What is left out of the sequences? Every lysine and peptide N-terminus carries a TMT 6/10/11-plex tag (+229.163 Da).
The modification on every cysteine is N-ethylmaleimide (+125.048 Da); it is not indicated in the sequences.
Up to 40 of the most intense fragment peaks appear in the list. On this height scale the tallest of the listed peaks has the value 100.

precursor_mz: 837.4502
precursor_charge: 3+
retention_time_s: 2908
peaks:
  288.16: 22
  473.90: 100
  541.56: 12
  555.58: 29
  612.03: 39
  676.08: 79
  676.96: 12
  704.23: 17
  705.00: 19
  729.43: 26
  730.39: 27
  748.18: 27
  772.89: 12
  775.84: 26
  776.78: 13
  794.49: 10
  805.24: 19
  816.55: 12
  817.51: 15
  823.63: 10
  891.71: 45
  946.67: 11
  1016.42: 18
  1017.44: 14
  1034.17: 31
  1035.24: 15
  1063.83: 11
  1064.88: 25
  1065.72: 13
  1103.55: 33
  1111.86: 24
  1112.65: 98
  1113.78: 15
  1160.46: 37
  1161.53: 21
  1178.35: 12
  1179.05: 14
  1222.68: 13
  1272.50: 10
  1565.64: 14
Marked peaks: y2 = 288.16, b4++ = 473.90, b5++ = 555.58, b6++ = 612.03, b7++ = 676.08, b8++ = 704.23, y6 = 729.43, b9++ = 748.18, b12++ = 891.71, b4 = 946.67, y9 = 1016.42, y9 isotope = 1017.44, y10 = 1103.55, b16++ = 1111.86, y11 = 1160.46, y11 isotope = 1161.53, b6 = 1222.68
Best match: KMLDYLQGSGETPQTDIR - 0.99
Molecular formula: C103[13C]8H182N26[15N]2O35S | Monoisotopic mass: 2509.3252 Da | Explained intensity: 56% | Protein's organism: Mus musculus | Observed mass: 2509.329 Da | Order not shown by the fragments: K1-D4, G10-T12, P13-D16, I17-R18

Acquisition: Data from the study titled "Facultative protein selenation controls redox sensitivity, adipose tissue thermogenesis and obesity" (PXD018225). The sample was obtained from Mus musculus. Protein cleavage by trypsin. Tandem mass spectra were obtained on LTQ Orbitrap Velos by means of CID fragmentation. MS2 resolution: low (0.5 m/z tolerance).